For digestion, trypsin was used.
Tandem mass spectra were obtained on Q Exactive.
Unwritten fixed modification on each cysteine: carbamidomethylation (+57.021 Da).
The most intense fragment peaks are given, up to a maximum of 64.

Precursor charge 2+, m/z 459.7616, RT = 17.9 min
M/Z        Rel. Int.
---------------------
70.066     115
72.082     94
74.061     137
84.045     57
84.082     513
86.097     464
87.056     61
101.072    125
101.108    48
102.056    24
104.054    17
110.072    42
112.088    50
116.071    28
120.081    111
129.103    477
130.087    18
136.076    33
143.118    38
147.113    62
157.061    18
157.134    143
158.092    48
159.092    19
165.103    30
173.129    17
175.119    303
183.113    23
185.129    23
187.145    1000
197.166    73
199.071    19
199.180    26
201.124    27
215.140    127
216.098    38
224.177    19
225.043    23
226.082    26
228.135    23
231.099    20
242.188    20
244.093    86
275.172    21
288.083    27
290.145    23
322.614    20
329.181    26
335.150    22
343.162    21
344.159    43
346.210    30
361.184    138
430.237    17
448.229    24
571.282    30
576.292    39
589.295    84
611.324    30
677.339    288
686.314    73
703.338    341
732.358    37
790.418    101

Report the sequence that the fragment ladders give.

The neutral mass of the precursor (m/z 459.7616, 2+) is 917.509 Da.

With water plus a proton (19.018) as the starting point, the y ladder from the C-terminus reads:
y1 175.119: +156.101 = R
y3 448.229: +273.110 = a mass that would fit C(+57.02) + L/I, or S + W
y4 576.292: +128.063 = Q
y5 677.339: +101.047 = T
y6 790.418: +113.079 = L/I
Gap from the last y ion to MH+: 128.10 = K

These singly charged ions give only part of the sequence: KLTQ<gap 273.110>R. L = Leu or Ile.

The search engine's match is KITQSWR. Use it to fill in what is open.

The gap of 273.110 is SW, calculated 273.111.
Peptide mass: 917.508 Da (calculated).

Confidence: 0.99
Identified fragments: 74.061 is T immonium; 84.045 is Q-NH3 immonium; 84.082 is K-NH3 immonium; 86.097 is L/I immonium; 101.072 is Q immonium; 101.108 is a1; 112.088 is R-NH3 immonium; 158.092 is y1-NH3; 159.092 is W immonium; 175.119 is y1; 224.177 is b2-H2O; 242.188 is b2; 448.229 is y3; 576.292 is y4; 677.339 is y5; 790.418 is y6
Probably mixed in: TLNEVADR/2 at m/z 459.24, with 215.140 is b2; 290.145 is y2; 329.181 is b3; 361.184 is y3; 589.295 is y5; 703.338 is y6